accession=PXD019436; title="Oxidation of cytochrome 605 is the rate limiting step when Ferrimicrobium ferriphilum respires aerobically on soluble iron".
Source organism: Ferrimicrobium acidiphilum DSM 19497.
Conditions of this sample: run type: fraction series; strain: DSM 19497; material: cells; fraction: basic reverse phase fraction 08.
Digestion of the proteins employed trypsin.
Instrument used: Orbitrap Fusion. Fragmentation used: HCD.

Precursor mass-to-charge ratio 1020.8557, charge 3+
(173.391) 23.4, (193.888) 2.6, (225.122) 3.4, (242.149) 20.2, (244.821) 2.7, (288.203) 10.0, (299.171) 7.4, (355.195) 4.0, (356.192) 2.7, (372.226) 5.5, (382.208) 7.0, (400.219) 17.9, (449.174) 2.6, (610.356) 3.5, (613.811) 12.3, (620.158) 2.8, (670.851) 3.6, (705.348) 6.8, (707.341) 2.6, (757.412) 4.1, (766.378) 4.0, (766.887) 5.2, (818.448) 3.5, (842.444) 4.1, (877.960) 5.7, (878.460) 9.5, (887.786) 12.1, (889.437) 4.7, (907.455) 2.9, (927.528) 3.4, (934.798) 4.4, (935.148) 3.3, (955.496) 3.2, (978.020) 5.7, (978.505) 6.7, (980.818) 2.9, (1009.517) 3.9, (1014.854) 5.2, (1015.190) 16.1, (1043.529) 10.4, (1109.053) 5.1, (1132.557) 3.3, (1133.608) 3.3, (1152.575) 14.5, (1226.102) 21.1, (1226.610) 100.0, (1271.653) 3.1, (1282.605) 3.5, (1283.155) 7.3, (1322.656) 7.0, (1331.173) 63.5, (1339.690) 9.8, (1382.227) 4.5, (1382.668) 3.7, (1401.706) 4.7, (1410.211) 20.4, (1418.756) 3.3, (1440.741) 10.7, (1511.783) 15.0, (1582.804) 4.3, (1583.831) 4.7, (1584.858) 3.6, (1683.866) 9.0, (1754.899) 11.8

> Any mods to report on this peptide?
No, there is none to report.

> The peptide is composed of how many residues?
29 residues long.

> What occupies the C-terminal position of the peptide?
R (arginine).

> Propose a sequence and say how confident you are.
LQGTPIFSMMTVATAATLPSSHISQSDLR
Estimated probability: 99%

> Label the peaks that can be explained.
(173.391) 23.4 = n/a, (193.888) 2.6 = n/a, (225.122) 3.4 = b2-17, (242.149) 20.2 = b2, (244.821) 2.7 = n/a, (288.203) 10.0 = y2, (299.171) 7.4 = b3, (355.195) 4.0 = n/a, (356.192) 2.7 = n/a, (372.226) 5.5 = a4, (382.208) 7.0 = b4-18, (400.219) 17.9 = b4, (449.174) 2.6 = n/a, (610.356) 3.5 = b6, (613.811) 12.3 = y11^2, (620.158) 2.8 = n/a, (670.851) 3.6 = n/a, (705.348) 6.8 = y6, (707.341) 2.6 = n/a, (757.412) 4.1 = b7, (766.378) 4.0 = n/a, (766.887) 5.2 = n/a, (818.448) 3.5 = y7, (842.444) 4.1 = y16^2, (877.960) 5.7 = y17^2, (878.460) 9.5 = y17^2+i, (887.786) 12.1 = n/a, (889.437) 4.7 = n/a, (907.455) 2.9 = n/a, (927.528) 3.4 = n/a, (934.798) 4.4 = n/a, (935.148) 3.3 = n/a, (955.496) 3.2 = y8, (978.020) 5.7 = y19^2, (978.505) 6.7 = n/a, (980.818) 2.9 = n/a, (1009.517) 3.9 = n/a, (1014.854) 5.2 = precursor-18^3, (1015.190) 16.1 = precursor-17^3, (1043.529) 10.4 = y20^2, (1109.053) 5.1 = y21^2, (1132.557) 3.3 = n/a, (1133.608) 3.3 = n/a, (1152.575) 14.5 = y22^2, (1226.102) 21.1 = y23^2, (1226.610) 100.0 = y11, (1271.653) 3.1 = n/a, (1282.605) 3.5 = n/a, (1283.155) 7.3 = n/a, (1322.656) 7.0 = y12-17, (1331.173) 63.5 = y25^2, (1339.690) 9.8 = y12, (1382.227) 4.5 = n/a, (1382.668) 3.7 = n/a, (1401.706) 4.7 = y27-17^2, (1410.211) 20.4 = y27^2, (1418.756) 3.3 = n/a, (1440.741) 10.7 = y13, (1511.783) 15.0 = y14, (1582.804) 4.3 = y15, (1583.831) 4.7 = n/a, (1584.858) 3.6 = n/a, (1683.866) 9.0 = y16, (1754.899) 11.8 = y17

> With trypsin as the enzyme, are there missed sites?
Missed sites: 0.

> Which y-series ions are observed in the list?
y2, y6, y7, y8, y11, y12, y13, y14, y15, y16, y17, y19, y20, y21, y22, y23, y25 and y27.

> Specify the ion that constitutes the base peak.
The ion y11 gives the peak at m/z 1226.610; it corresponds to the last 11 residues (PSSHISQSDLR), charge 1+.

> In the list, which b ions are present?
b2, b3, b4, b6 and b7.